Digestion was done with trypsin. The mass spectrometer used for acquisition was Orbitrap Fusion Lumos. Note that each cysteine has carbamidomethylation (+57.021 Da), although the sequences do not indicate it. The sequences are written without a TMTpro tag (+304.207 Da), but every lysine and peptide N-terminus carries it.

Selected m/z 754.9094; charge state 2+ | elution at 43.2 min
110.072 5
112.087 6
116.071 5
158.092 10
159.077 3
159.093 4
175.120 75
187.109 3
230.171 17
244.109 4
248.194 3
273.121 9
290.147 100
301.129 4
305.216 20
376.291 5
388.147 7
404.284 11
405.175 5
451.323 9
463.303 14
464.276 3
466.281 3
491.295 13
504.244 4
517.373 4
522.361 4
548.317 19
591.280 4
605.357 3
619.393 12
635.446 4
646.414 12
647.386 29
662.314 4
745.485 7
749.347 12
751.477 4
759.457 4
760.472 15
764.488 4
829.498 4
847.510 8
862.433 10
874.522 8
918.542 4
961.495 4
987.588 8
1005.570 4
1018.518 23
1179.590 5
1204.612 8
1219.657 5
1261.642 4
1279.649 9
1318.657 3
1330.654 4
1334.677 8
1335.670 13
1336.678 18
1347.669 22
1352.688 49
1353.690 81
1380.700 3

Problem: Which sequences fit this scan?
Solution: WGVISASVDDR (0.99)

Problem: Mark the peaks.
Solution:
ion	m/z
imm. R-NH3	112.087
y1-NH3	158.092
int(SA)	159.077
imm. W	159.093
y1	175.120
int(SV)	187.109
y2-NH3	273.121
y2	290.147
cleaved tag	305.216
y3-NH3	388.147
y3	405.175
a1	463.303
b1	491.295
y4	504.244
b2	548.317
y5	591.280
a3	619.393
b3	647.386
y6	662.314
y7	749.347
b4	760.472
b5-H2O	829.498
b5	847.510
y8	862.433
b6	918.542
y9	961.495
b7	1005.570
y10	1018.518

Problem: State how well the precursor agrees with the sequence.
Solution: With a calculated m/z of 754.9050, the error comes to +5.8 ppm.

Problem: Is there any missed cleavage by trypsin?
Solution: None were missed.